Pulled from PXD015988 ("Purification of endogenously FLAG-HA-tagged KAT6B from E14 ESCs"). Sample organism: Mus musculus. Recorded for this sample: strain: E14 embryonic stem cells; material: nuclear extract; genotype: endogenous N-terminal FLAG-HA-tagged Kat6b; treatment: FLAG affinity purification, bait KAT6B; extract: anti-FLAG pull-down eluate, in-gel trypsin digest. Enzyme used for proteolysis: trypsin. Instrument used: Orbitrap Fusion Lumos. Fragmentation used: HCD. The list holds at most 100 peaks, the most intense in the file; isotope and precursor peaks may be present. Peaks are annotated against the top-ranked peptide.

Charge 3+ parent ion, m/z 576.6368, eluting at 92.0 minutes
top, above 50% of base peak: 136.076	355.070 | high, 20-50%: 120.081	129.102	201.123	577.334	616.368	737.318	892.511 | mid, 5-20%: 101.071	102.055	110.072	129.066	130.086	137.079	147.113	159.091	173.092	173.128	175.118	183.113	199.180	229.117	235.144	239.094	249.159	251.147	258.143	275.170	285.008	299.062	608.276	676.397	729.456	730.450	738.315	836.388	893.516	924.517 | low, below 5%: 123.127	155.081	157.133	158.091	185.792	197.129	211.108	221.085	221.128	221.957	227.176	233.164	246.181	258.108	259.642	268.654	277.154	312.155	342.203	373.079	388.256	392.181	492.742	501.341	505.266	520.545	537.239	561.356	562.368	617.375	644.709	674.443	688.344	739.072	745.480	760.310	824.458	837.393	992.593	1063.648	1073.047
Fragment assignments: [(147.113, "y1 +K"), (275.170, "y2 +Q"), (388.256, "y3 +L"), (501.341, "y4 +L"), (616.368, "y5 +D"), (729.456, "y6 +I"), (892.511, "y7 +Y"), (251.147, "b2 +IH"), (537.239, "b6"), (608.276, "b7 +A"), (737.318, "b8 +E"), (836.388, "b9 +V"), (129.102, "y1-H2O"), (130.086, "y1-NH3"), (258.143, "y2-NH3"), (129.066, "int GA"), (199.180, "int LL-CO"), (201.123, "int EV-CO"), (211.108, "int EV-H2O"), (227.176, "int LL"), (229.117, "int EV"), (249.159, "int YI-CO"), (258.108, "int GAE"), (277.154, "int YI"), (342.203, "int IDL"), (392.181, "int EVY"), (505.266, "int EVYI"), (101.071, "imm. Q"), (102.055, "imm. E"), (110.072, "imm. H"), (136.076, "imm. Y"), (137.079, "imm. Y 13C"), (617.375, "y5 13C"), (738.315, "b8 13C"), (837.393, "b9 13C"), (893.516, "y7 13C")]
Best candidate: IHGGDGAEVYIDLLQK [almost certain]
PTMs: none
Chemical formula: C77H122N20O25
Theoretical neutral mass: 1726.8890 Da
Error: -0.2 ppm
Intensity explained: 61%
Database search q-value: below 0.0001
Source protein: Gamma-tubulin complex component 2 (Tubgcp2, Q921G8)